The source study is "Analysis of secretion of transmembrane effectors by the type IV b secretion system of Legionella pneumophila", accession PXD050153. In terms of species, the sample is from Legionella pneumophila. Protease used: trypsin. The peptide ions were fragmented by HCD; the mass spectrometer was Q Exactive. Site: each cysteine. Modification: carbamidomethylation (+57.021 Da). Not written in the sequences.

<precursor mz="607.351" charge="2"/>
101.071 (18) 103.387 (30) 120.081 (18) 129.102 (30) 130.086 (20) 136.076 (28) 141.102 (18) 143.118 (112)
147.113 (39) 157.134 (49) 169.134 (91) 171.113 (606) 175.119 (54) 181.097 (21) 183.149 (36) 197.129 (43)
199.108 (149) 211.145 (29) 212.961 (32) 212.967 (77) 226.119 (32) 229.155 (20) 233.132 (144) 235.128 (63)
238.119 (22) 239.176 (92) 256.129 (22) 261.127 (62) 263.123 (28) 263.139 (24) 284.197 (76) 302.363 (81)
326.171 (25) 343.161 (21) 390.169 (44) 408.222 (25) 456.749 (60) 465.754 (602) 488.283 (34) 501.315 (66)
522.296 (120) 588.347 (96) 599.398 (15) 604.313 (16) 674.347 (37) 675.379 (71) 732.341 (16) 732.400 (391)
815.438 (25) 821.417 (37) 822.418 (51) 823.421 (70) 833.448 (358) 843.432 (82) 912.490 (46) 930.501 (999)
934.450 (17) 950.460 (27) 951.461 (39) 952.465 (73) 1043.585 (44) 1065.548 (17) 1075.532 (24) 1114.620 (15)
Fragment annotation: y_1 = 175.119 | y_5 = 501.315 | y_6 = 588.347 | y_7 = 675.379 | y_8 = 732.400 | y_9 = 833.448 | y_10 = 930.501 | y_10^2+ = 465.754 | y_11 = 1043.585 | y_11^2+ = 522.296 | y_12 = 1114.620 | b_2 = 171.113 | b_3 = 284.197 | y_9-H2O = 815.438 | y_9-H2O^2+ = 408.222 | y_10-H2O = 912.490 | y_10-H2O^2+ = 456.749 | a_2 = 143.118 | int. PT-H2O = 181.097 | int. LP-CO = 183.149 | int. PT = 199.108 | int. LP = 211.145 | int. PTG-H2O = 238.119 | int. PTG = 256.129 | int. PTGS = 343.161
Candidates:
1. VALPTGSSGAVVR, 99%
Modifications: none; Chemical formula: C52H92N16O17; Theoretical neutral mass: 1212.6826 Da; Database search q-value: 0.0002; Neutral mass: 1212.687 Da; Termini: one end was not made by the enzyme; Residues whose order the peaks leave open: G9-V12